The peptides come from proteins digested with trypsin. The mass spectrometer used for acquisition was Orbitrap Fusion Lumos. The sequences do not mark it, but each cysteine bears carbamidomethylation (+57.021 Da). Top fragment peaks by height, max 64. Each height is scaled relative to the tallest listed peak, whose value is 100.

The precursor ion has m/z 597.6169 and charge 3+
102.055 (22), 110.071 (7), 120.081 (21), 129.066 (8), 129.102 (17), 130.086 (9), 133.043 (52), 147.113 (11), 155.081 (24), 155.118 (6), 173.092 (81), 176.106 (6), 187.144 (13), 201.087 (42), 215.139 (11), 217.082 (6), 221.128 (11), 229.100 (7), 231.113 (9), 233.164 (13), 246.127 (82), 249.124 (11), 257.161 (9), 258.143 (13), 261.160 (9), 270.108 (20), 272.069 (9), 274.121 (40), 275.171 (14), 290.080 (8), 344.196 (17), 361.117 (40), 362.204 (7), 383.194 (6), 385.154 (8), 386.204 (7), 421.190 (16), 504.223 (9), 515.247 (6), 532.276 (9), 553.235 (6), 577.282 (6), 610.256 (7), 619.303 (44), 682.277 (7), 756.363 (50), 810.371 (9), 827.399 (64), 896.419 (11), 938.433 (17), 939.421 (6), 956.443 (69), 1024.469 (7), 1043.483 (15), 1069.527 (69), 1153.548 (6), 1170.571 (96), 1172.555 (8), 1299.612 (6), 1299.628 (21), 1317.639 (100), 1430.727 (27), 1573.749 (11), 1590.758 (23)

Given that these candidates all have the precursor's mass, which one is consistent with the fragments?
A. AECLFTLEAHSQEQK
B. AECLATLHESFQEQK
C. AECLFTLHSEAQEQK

Answer: A
The b and y ion matches total 14 for A, 9 for B and 11 for C.

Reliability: 0.99
Fragment assignments: 1317.639 (y11) | 1170.571 (y10) | 246.127 (internal CL-CO) | 173.092 (a2) | 956.443 (y8) | 1069.527 (y9) | 827.399 (y7) | 133.043 (immonium C(cam)) | 756.363 (y6) | 619.303 (y5) | 201.087 (b2) | 274.121 (internal CL) | 361.117 (b3) | 1430.727 (y12) | 1590.758 (y13) | 102.055 (immonium E) | 1299.628 (y11-H2O) | 120.081 (immonium F) | 129.102 (y1-H2O) | 938.433 (y8-H2O) | 344.196 (internal LFT-H2O) | 421.190 (internal CLF) | 275.171 (y2) | 187.144 (internal TL-CO) | 233.164 (internal LF-CO) | 258.143 (y2-NH3) | 215.139 (internal TL) | 147.113 (y1) | 249.124 (internal FT) | 221.128 (internal FT-CO) | 261.160 (internal LF) | 257.161 (y2-H2O) | 130.086 (y1-NH3) | 532.276 (y4) | 272.069 (internal EC-H2O) | 810.371 (y7-NH3) | 231.113 (internal FT-H2O) | 290.080 (internal EC) | 110.071 (immonium H) | 386.204 (y3-H2O) | 362.204 (internal LFT) | 1153.548 (y10-NH3) | 515.247 (y4-NH3) | 939.421 (y8-NH3) | 577.282 (y10-NH3^2+)